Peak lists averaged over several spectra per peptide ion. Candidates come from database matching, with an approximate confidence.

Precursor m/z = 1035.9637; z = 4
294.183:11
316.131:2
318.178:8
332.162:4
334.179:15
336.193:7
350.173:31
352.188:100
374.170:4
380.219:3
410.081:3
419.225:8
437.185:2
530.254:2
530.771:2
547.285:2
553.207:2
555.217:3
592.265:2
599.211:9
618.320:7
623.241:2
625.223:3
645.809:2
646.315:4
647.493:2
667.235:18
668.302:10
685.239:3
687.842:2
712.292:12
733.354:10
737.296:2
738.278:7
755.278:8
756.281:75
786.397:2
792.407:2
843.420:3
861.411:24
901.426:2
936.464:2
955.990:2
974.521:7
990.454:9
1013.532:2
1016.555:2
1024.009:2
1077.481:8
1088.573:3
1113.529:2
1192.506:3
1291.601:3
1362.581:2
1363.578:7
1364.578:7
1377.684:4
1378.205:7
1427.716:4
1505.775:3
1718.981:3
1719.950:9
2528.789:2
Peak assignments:
419.225: y4
547.285: y5
618.320: y6
733.354: y7
861.411: y9
990.454: y10
1077.481: y11
1192.506: y12
1363.578: y14
318.178: b3
974.521: b9
1291.601: b12
646.315: b12^2
1505.775: b14
1113.529: b20^2
530.254: y5-NH3
843.420: b8-H2O
1364.578: y14+i
Assignment: LGFKGETQIN(+0.98)SDLTGYGQWEYNFQGNN(+0.98)SEGADAQTGNK (more likely than not, 65%); alternatively LGFKGETQIN(+0.98)SDLTGYGQWEYNFQGN(+0.98)NSEGADAQTGNK (less likely, 10%); alternatively LGFKGETQIN(+0.98)SDLTGYGQWEYN(+0.98)FQGNNSEGADAQTGNK (less likely, 5%)

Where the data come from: Sampled organism(s): Escherichia coli. Fragmentation was done with HCD.